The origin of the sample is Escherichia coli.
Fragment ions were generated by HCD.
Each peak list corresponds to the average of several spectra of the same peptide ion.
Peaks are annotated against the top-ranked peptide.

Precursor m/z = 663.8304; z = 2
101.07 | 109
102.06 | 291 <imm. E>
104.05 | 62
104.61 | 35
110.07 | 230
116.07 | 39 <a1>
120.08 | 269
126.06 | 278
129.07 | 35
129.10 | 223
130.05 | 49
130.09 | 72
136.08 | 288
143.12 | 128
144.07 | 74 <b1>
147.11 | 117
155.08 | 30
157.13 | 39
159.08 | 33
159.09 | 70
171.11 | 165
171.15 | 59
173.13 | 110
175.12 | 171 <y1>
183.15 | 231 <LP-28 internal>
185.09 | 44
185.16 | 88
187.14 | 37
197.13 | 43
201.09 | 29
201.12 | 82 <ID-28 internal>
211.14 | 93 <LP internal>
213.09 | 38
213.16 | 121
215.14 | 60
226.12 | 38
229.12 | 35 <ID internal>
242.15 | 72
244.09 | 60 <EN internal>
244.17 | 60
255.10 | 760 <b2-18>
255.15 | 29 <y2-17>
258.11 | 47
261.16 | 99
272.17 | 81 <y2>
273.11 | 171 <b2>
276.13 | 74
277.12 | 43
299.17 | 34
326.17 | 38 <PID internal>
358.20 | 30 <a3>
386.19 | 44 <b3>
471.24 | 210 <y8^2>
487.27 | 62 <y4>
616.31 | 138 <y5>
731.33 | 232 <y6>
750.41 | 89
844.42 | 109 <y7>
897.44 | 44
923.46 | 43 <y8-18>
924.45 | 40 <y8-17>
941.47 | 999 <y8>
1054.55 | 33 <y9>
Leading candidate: [Acetyl]-TELPIDENTPR
How sure: 99%
Could also be: nothing close
PTMs: acetylation on the N-terminus; Theoretical neutral mass: 1325.6463 Da; Source protein: Transcriptional regulatory protein BaeR (baeR, P69228); Position in protein: 2-12; Order not fixed by the main ion series: N8-T9